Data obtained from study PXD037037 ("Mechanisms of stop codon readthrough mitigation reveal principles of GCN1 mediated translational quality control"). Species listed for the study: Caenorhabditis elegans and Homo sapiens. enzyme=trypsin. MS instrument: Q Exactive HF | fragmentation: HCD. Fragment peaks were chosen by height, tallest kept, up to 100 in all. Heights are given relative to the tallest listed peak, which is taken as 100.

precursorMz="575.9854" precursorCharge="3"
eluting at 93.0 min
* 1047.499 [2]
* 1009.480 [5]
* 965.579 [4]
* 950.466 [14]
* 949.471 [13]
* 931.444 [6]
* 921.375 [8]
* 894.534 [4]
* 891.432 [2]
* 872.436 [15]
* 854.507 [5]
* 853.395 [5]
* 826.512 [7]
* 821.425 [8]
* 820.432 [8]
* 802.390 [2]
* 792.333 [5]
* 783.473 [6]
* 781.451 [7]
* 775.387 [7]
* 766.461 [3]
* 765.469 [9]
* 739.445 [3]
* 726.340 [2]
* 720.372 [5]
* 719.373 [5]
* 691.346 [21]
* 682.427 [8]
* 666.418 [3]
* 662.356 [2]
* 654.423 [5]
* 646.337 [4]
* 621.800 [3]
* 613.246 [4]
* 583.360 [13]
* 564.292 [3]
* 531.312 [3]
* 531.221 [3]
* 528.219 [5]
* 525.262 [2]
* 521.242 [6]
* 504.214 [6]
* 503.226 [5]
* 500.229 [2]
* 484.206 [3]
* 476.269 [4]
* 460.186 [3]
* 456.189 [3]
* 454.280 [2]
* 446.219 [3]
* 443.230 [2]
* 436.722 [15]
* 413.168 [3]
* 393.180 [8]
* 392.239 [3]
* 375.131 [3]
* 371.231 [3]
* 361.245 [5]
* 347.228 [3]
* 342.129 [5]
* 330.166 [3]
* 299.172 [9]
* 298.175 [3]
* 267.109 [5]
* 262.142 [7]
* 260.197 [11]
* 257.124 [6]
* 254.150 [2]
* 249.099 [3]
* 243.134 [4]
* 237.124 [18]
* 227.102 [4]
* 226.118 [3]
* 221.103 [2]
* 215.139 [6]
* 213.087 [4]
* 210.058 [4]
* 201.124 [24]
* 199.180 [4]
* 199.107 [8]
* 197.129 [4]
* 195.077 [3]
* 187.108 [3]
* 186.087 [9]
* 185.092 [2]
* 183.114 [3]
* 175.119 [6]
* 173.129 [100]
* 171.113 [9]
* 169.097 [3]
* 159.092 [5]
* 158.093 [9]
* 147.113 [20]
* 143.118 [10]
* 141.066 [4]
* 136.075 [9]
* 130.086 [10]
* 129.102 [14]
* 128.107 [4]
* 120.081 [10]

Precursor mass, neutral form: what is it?
1724.934 Da, found by subtracting 1.00728 from the m/z and multiplying the difference by 3.

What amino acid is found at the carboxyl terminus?
K = lysine.

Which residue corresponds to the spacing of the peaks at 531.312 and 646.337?
The spacing of 115.025 matches aspartate (D), whose residue mass is 115.027.

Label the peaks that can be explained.
y1 (147.113) | y2 (260.197) | y5 (531.312) | y6 (646.337) | y7 (775.387) | y8 (872.436) | y8++ (436.722) | b5 (583.360) | b6 (682.427) | b7 (783.473) | b7++ (392.239) | b8 (854.507) | y1-H2O (129.102) | y1-NH3 (130.086) | y3-H2O (371.231) | y14-NH3++ (720.372) | b7-H2O (765.469) | a8 (826.512)

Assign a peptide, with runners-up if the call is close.
IRELAVTAPEDAAELK
Reliability: 99%
Next best: n/a
Another precursor seems to contribute: TYEHFNEIGIQMDK [z=3] - y2 (262.142) | y3 (393.180) | y4 (521.242) | b4 (531.221) | y6 (691.346) | b6 (792.333) | b7 (921.375)